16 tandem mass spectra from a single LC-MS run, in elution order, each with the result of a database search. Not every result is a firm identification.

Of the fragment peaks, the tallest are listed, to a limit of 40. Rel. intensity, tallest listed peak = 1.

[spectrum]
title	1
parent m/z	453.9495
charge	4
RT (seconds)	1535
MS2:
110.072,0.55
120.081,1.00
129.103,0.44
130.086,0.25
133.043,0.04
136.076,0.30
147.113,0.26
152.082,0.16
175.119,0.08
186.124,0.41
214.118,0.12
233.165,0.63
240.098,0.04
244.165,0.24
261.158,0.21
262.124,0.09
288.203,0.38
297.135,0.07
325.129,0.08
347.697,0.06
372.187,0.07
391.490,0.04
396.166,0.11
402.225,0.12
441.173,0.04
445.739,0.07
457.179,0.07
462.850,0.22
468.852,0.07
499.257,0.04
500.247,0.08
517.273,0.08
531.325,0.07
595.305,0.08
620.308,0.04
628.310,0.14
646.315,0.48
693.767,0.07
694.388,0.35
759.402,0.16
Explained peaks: 110.072 Imm-H, 129.103 y1-H2O, 130.086 y1-NH3, 133.043 Imm-C(cam), 136.076 Imm-Y, 147.113 y1, 152.082 a1, 325.129 b2-H2O, 396.166 b3-H2O, 468.852 b12+++, 595.305 y5, 693.767 b12-H2O++
Rank 1: (ac)-HYAHTDC(cam)PGHADYVK
Probability: 30%

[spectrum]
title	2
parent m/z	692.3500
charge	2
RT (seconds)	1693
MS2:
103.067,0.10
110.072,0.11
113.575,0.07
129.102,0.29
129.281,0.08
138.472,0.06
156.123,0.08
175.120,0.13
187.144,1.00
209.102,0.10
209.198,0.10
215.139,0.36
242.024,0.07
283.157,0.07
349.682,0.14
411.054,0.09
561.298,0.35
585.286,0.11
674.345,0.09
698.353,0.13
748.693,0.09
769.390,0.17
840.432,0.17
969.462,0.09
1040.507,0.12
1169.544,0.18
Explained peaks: 110.072 Imm-H, 175.120 y1, 187.144 a2, 209.102 int(AH), 215.139 b2, 349.682 y6++, 561.298 y5, 585.286 y11++, 698.353 y6, 769.390 y7, 840.432 y8, 969.462 y9, 1040.507 y10, 1169.544 y11
Rank 1: TIEAEAAHGT(fo)VTR
Probability: 45%
Alternatives: TIEAEAAHGTVT(fo)R - 45%
Localization is not certain.

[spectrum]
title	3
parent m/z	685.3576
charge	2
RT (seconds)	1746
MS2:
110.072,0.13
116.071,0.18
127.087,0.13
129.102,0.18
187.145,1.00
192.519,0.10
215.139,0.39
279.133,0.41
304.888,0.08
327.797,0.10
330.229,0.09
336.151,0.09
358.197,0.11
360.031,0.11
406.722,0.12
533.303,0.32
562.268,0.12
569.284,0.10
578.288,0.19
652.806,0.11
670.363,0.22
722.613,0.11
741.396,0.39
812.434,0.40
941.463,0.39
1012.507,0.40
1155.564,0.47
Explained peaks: 406.722 y10++, 670.363 y8, 741.396 y9, 812.434 y10, 941.463 y11
Rank 1: RRDEAAAAAGAGPR via the M+1 peak
Probability: 85%

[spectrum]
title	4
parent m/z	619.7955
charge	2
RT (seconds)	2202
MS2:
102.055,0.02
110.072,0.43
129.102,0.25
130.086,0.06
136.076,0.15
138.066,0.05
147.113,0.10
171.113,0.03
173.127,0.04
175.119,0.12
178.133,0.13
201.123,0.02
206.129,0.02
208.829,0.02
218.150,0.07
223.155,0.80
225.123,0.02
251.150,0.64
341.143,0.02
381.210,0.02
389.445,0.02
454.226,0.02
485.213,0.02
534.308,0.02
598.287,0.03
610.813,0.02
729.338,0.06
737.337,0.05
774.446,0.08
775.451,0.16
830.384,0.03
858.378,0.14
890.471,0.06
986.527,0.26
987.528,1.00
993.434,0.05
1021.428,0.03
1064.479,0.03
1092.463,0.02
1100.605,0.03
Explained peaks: -
Rank 1: unknown

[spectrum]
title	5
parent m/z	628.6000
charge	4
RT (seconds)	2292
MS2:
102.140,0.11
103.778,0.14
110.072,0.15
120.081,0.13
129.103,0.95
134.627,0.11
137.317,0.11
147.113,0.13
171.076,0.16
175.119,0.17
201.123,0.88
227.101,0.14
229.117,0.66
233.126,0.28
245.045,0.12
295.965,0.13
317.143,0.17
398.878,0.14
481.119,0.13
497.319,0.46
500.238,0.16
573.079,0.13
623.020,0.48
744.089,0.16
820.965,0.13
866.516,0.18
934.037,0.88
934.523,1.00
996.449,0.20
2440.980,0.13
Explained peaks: 120.081 Imm-F, 175.119 y1, 201.123 a2, 227.101 int(PE), 229.117 b2, 317.143 int(STGA), 497.319 y4, 623.020 y15+++, 820.965 y13++, 866.516 y7, 934.037 y15++
Rank 1: VESTGAVPEFKEEKLQLQPKPR via the M+1 peak
Probability: 90%

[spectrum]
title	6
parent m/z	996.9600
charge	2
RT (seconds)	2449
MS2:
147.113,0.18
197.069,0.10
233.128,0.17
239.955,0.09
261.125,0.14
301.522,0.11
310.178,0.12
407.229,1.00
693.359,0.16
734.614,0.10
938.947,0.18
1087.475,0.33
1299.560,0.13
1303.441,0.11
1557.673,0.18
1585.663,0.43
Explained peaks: 147.113 y1, 233.128 int(PY-CO), 261.125 int(PY), 310.178 y2, 407.229 y3, 693.359 y6, 938.947 y16++, 1087.475 b9, 1299.560 b11, 1585.663 b14
Rank 1: DC(cam)DRAIEINPDSAQPYK via the M+1 peak
Probability: 90%

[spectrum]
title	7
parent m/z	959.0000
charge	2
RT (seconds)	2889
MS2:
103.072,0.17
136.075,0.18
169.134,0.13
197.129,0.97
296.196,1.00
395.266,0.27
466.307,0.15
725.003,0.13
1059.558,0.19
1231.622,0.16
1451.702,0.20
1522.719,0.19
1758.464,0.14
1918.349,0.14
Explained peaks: 136.075 Imm-Y, 169.134 a2, 197.129 b2, 296.196 b3, 395.266 b4, 466.307 b5, 1059.558 y10, 1231.622 y12, 1451.702 y14, 1522.719 y15
Rank 1: (+26)-VAVVAGYGDVGKGC(cam)AQALR
Probability: 40%

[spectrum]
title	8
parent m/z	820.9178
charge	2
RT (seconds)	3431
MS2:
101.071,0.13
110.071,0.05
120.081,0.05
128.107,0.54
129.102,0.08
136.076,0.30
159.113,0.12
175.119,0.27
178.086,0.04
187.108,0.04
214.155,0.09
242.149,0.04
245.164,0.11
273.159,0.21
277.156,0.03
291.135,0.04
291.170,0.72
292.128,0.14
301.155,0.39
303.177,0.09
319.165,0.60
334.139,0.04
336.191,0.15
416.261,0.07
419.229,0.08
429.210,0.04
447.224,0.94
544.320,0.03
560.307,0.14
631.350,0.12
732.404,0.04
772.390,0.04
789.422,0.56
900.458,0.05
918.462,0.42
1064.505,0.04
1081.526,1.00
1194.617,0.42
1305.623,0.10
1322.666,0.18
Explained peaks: 101.071 Imm-Q, 128.107 a1, 136.076 Imm-Y, 175.119 y1, 214.155 int(QI-CO), 242.149 int(QI), 277.156 int(IY), 291.170 a2, 292.128 int(YQ), 301.155 b2-H2O, 303.177 y2, 319.165 b2, 416.261 y3, 419.229 a3, 429.210 b3-H2O, 447.224 b3, 544.320 y4, 560.307 b4, 631.350 y5, 732.404 y6, 772.390 y7-NH3, 789.422 y7, 900.458 y8-H2O, 918.462 y8, 1064.505 y9-NH3, 1081.526 y9, 1194.617 y10, 1322.666 y11
Rank 1: (ac)-IYQIYEGTSQIQR
Probability: 80%

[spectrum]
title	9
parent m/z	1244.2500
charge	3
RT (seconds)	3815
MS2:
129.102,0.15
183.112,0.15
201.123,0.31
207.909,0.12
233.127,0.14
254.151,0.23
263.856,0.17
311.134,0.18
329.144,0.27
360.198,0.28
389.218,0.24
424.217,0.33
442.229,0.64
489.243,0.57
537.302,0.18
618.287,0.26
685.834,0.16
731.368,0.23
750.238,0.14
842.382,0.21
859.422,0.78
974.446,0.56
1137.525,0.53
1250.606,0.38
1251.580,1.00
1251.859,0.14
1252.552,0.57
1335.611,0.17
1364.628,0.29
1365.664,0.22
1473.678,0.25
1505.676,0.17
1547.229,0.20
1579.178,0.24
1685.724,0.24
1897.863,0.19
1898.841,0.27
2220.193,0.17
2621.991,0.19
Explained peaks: 183.112 b2-H2O, 201.123 b2, 254.151 b3-H2O, 360.198 y3, 389.218 int(PYK), 442.229 b5-H2O, 489.243 y4, 618.287 y5, 731.368 y6, 859.422 y7, 974.446 y8, 1137.525 y9, 1250.606 y21++, 1251.580 y10, 1364.628 y11, 1473.678 y25-CH4SO++, 1505.676 y25++, 1579.178 y26++, 1897.863 y16
Rank 1: ISATSIFFESM(ox)PYKVN(deam)PDTGYINYDQLEENAR via the M+1 peak
Probability: 55%
Alternatives: ISATSIFFESM(ox)PYKVNPDTGYIN(deam)YDQLEENAR via the M+1 peak - 30%

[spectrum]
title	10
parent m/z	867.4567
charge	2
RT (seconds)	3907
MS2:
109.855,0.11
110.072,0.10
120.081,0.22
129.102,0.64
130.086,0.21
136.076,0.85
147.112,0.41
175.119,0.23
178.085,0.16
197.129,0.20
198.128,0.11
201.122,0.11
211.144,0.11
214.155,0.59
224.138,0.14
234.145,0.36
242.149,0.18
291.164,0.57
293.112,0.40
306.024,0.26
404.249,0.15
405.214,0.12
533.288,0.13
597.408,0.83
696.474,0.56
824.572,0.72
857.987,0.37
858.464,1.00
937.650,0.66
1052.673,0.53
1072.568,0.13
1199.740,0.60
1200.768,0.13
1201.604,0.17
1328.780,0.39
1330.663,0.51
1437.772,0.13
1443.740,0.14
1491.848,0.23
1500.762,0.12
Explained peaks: 129.102 y1-H2O, 130.086 y1-NH3, 136.076 Imm-Y, 147.112 y1, 178.085 a1, 234.145 y2, 291.164 y3, 404.249 y4, 533.288 y5, 1072.568 b8, 1201.604 b9, 1330.663 b10, 1443.740 b11, 1500.762 b12
Rank 1: (ac)-YNQLLRIEEELGSK
Probability: 35%

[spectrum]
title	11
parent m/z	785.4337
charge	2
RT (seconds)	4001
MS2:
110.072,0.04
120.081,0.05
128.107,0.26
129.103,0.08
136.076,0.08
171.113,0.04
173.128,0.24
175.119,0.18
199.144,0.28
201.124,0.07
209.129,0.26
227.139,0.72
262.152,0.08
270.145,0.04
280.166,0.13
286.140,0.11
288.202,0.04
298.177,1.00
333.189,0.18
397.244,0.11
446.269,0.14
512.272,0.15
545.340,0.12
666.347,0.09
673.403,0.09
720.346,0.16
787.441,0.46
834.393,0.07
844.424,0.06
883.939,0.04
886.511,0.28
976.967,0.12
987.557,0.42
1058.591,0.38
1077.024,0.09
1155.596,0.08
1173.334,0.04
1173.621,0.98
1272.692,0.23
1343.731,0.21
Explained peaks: 128.107 a1, 171.113 int(AV), 173.128 int(TV-CO), 175.119 y1, 199.144 a2, 201.124 int(TV), 209.129 b2-H2O, 227.139 b2, 262.152 y2, 280.166 b3-H2O, 286.140 int(AVD), 298.177 b3, 333.189 y3, 397.244 b4, 446.269 y4, 512.272 b5, 545.340 y5, 666.347 b7-H2O, 673.403 y6, 787.441 y7, 886.511 y8, 987.557 y9, 1058.591 y10, 1173.621 y11, 1272.692 y12, 1343.731 y13
Rank 1: (ac)-LAAVDATVNQVLASR
Probability: 80%

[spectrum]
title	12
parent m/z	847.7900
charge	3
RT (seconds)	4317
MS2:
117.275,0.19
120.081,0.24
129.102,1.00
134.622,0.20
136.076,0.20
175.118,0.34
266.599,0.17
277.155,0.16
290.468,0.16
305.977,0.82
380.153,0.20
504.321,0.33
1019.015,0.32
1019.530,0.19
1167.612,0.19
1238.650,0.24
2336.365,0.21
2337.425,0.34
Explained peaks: 120.081 Imm-F, 136.076 Imm-Y, 175.118 y1, 277.155 b2, 504.321 b4, 1019.015 y19++, 1167.612 y10, 1238.650 y11
Rank 1: IYKVPSTEAEALASSLMGLFEKR via the M+1 peak
Probability: 60%

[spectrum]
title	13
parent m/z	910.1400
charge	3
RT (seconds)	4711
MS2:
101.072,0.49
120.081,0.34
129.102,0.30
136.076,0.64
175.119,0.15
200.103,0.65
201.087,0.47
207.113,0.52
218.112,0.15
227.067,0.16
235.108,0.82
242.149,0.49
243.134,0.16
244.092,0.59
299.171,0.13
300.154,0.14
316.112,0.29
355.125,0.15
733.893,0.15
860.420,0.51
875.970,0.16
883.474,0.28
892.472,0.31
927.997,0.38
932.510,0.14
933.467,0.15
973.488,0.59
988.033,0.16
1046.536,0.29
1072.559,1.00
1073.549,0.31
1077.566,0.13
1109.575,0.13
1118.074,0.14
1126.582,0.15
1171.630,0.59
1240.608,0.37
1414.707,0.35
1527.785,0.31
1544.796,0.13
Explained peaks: 200.103 y2-H2O, 201.087 y2-NH3, 218.112 y2, 242.149 int(AVA), 243.134 int(Q(deam)L), 244.092 int(QD), 299.171 int(QAV), 300.154 int(AEV), 316.112 y3-NH3, 860.420 b8, 883.474 b16-H2O++, 892.472 b16++, 927.997 b17++, 973.488 b9, 1072.559 b10, 1077.566 b20++, 1171.630 b11, 1414.707 b13, 1527.785 b14
Rank 1: STTRAEVDLVVQDLKQAVAQ(deam)LEDQA
Probability: 80%
Alternatives: STTRAEVDLVVQDLKQAVAQLEDQA via the M+1 peak - 10%
A deamidated peptide is hard to tell from a heavier isotope of the unmodified one.

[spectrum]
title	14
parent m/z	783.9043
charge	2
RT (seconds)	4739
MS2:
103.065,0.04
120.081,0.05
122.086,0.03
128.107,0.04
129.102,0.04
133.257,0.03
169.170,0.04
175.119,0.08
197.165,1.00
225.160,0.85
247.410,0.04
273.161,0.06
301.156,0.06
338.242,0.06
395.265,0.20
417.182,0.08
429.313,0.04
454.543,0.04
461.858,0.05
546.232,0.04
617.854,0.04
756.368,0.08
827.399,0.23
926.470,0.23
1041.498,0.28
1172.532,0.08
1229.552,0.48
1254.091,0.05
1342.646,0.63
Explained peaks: 120.081 Imm-F, 175.119 y1, 197.165 a2, 225.160 b2, 338.242 b3, 395.265 b4, 417.182 int(IGMD), 756.368 y6, 827.399 y7, 926.470 y8, 1041.498 y9, 1172.532 y10, 1229.552 y11, 1342.646 y12
Rank 1: (+26)-VVIGMDVAASEFFR
Probability: 80%

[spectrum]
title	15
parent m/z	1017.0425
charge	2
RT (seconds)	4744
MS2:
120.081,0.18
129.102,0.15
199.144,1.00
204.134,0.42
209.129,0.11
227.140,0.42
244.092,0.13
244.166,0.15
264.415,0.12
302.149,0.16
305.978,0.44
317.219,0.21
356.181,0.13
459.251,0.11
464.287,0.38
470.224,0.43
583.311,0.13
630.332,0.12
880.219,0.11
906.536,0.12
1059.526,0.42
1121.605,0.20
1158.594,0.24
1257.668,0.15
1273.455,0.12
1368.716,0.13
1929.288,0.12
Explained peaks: 120.081 Imm-F, 129.102 y1-H2O, 199.144 a2, 204.134 y2, 209.129 b2-H2O, 227.140 b2, 244.092 int(EN), 317.219 y3, 356.181 b3, 464.287 y4, 470.224 b4, 583.311 b5, 906.536 y8, 1121.605 y10
Rank 1: (ac)-AIENIDTLTNLESLFLGK
Probability: 90%

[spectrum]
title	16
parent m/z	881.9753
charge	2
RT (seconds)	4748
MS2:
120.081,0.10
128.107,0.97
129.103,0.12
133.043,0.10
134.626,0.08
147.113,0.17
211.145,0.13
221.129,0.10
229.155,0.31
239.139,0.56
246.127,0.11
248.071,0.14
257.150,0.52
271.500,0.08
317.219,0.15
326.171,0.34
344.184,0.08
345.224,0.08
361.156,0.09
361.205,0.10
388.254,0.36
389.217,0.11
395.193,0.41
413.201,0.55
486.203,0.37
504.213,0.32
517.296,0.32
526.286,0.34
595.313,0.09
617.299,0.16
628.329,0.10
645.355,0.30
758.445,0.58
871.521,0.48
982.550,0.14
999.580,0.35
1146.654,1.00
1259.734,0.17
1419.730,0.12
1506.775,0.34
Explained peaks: 120.081 Imm-F, 128.107 a1, 129.103 y1-H2O, 133.043 Imm-C(cam), 147.113 y1, 229.155 a2, 239.139 b2-H2O, 248.071 int(SC(cam)), 257.150 b2, 317.219 y3, 326.171 b3-H2O, 344.184 b3, 361.156 int(SC(cam)I), 388.254 y4, 389.217 int(IFQ), 486.203 b4-H2O, 504.213 b4, 517.296 y5, 617.299 b5, 628.329 y6-NH3, 645.355 y6, 758.445 y7, 871.521 y8, 982.550 y9-NH3, 999.580 y9, 1146.654 y10, 1259.734 y11, 1506.775 y13
Rank 1: (ac)-ITSC(cam)IFQLLQEAGIK
Probability: 85%

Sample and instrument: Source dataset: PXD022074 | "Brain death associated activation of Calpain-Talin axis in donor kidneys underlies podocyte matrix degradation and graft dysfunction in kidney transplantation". Taxonomy: Homo sapiens. Biopsies homogenised in RIPA with inhibitors; pools of five per outcome separated by SDS-PAGE, lanes cut into horizontal slices, in-gel reduction, alkylation and trypsin digestion; nano-UHPLC-MS/MS on Q Exactive HF, label-free. The sample: run type: fraction series; material: kidney cortex biopsy, pooled; fraction: gel slice 14. The peptides result from digestion with trypsin. Measured on Q Exactive HF.